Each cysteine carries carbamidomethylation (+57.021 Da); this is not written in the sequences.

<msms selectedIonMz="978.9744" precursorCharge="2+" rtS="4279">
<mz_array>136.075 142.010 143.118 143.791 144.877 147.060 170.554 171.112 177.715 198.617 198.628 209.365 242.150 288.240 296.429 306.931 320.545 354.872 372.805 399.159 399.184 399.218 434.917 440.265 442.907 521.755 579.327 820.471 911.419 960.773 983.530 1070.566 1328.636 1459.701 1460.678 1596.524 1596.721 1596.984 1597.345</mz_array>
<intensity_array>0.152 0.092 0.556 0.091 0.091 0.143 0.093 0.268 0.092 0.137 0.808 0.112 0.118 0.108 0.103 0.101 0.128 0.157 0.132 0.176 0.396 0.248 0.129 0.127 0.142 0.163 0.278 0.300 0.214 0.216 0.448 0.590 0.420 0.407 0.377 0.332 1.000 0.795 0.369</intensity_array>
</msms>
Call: AVAQQMEESYGALGSIFR
Confidence: 0.90
Mods: none; Monoisotopic mass: 1955.9411 Da; Mass error: -3.5 ppm; Bonds covered: 8 of 17; Protein match: Putative cytosolic purine 5-nucleotidase (A0A3Q0KP95); Location: 412-429; Precursor neutral mass: 1955.934 Da
Fragment matches: Y immonium = 136.075, a2 = 143.118, b2 = 171.112, b3 = 242.150, y5 = 579.327, y8 = 820.471, y9 = 983.530, y10 = 1070.566, y12 = 1328.636, y13 = 1459.701

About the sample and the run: Sample organism: Schistosoma mansoni. Experimental condition: material: esophageal fragment of adult worm; time: adult, 45 days after mouse infection. Digested with trypsin. For these measurements the instrument was Q Exactive HF.